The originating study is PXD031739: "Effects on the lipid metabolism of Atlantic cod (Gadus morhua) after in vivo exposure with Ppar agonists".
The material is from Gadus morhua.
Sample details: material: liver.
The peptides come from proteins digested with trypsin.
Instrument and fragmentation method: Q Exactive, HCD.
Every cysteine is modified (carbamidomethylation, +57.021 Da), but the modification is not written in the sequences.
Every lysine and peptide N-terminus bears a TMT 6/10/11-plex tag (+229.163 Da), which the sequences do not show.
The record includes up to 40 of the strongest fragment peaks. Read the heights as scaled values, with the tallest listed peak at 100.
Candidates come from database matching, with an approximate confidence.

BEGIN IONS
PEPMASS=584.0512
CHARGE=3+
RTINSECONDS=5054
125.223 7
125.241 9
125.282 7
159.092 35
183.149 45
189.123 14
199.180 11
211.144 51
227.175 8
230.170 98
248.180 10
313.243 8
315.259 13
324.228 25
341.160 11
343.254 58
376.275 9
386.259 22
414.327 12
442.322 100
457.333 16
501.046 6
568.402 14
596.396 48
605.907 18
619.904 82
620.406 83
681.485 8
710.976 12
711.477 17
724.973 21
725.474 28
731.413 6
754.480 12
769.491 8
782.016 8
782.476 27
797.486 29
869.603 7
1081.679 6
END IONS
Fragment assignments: 189.123 = y2 +IG | 869.603 = y6 | 343.254 = b1 +L | 442.322 = b2 +V | 596.396 = b4 +PG | 782.476 = b5 +W | 619.904 = b7²⁺ +VK | 724.973 = b9²⁺ +PI | 315.259 = a1 | 414.327 = a2 | 568.402 = a4 | 754.480 = a5 | 183.149 = int PI-CO | 199.180 = int II-CO | 211.144 = int PI | 227.175 = int II | 324.228 = int PII | 341.160 = int PGW | 457.333 = int VK | 681.485 = int KPII | 797.486 = int PGWVK | 159.092 = immonium W | 230.170 = tag ion | 620.406 = b7²⁺ 13C | 725.474 = b9²⁺ 13C
Potential peptides: {"LVPGWVKPIIIG": "99%"}
Elemental formula: C81[13C]8H146N16[15N]2O17
Calculated mass: 1749.1322 Da
Mass error: -0.3 ppm
Bonds covered: 8 of 11
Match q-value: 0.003
Observed mass: 1749.132 Da
Peptide ends: one end was not made by the enzyme